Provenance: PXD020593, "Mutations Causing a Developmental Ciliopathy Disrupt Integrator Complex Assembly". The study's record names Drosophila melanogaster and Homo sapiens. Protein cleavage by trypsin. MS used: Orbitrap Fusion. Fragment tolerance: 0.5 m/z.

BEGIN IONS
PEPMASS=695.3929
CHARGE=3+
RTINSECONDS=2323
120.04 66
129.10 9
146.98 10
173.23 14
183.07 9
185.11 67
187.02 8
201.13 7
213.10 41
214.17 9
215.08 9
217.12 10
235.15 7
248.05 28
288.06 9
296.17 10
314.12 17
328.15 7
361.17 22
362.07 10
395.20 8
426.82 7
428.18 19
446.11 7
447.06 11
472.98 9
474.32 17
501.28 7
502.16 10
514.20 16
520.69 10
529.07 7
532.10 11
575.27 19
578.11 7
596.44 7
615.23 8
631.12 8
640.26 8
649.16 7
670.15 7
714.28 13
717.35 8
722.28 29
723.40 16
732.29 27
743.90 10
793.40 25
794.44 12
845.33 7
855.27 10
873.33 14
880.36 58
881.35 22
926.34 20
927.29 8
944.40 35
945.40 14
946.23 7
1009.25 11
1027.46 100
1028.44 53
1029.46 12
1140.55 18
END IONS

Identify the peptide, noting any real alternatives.
IVTVSGTTNAIFSAFTLITK - 99%

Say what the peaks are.
146.98: y1; 248.05: y2; 361.17: y3; 474.32: y4; 575.27: y5; 288.06: y5(2+); 722.28: y6; 793.40: y7; 880.36: y8; 1027.46: y9; 514.20: y9(2+); 1140.55: y10; 714.28: y13(2+); 213.10: b2; 314.12: b3; 873.33: b9; 944.40: b10; 472.98: b10(2+); 129.10: y1-H2O; 296.17: b3-H2O; 395.20: b4-H2O; 640.26: b7-H2O; 855.27: b9-H2O; 185.11: a2; 845.33: a9; 120.04: F immonium; 723.40: y6 iso1; 794.44: y7 iso1; 881.35: y8 iso1; 945.40: b10 iso1; 1028.44: y9 iso1

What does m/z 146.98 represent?
The peak at m/z 146.98 is the ion y1, which here means the last residue (K), charge 1+.

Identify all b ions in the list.
b2, b3, b9 and b10.